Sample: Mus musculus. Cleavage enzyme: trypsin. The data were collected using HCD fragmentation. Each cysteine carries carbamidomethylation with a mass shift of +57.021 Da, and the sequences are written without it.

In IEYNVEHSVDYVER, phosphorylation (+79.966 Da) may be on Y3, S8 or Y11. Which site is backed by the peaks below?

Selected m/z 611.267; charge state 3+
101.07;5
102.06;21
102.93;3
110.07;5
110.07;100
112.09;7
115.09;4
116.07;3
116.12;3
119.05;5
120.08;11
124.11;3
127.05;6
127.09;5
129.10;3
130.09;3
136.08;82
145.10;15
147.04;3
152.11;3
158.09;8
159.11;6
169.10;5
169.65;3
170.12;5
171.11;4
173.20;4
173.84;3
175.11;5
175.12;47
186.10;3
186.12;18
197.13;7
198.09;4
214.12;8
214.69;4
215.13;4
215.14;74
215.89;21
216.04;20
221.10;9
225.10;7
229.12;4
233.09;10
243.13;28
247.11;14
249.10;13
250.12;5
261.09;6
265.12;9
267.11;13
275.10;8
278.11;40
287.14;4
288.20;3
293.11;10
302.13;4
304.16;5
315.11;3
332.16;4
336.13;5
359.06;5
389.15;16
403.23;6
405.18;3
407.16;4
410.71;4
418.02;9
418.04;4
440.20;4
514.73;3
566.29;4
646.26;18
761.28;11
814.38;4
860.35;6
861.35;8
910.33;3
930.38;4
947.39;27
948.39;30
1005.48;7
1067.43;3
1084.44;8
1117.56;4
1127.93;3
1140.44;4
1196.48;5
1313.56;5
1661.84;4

Placement on Y11 fits y4 at 646.26, y5 at 761.28 and y6 at 860.35; placement on S8 does not. The fragment evidence, y4 at 646.26, y5 at 761.28 and y7 at 947.39, agrees with Y11 but not with Y3. IEYNVEHSVDY[Phospho]VER, with Y11 as the site.

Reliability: 0.99
Labelled peaks: Imm-E (102.06), Imm-H (110.07), Imm-R-NH3 (112.09), Imm-Y (136.08), y1-NH3 (158.09), y1 (175.12), int(NV-CO) (186.12), int(NV) (214.12), a2 (215.14), Imm-Y(ph) (216.04), int(HS) (225.10), int(VE) (229.12), b2 (243.13), int(EH-H2O) (249.10), int(YN-CO) (250.12), int(EY-CO) (265.12), int(EH) (267.11), int(EY-H2O) (275.10), int(YN) (278.11), y2-NH3 (287.14), int(EY) (293.11), int(SVD) (302.13), y2 (304.16), int(DY[Phospho]) (359.06), int(EYN-H2O) (389.15), y3 (403.23), int(EYN) (407.16), y4 (646.26), y5 (761.28), y6 (860.35), y7 (947.39), y7 M+1 (948.39), y8 (1084.44)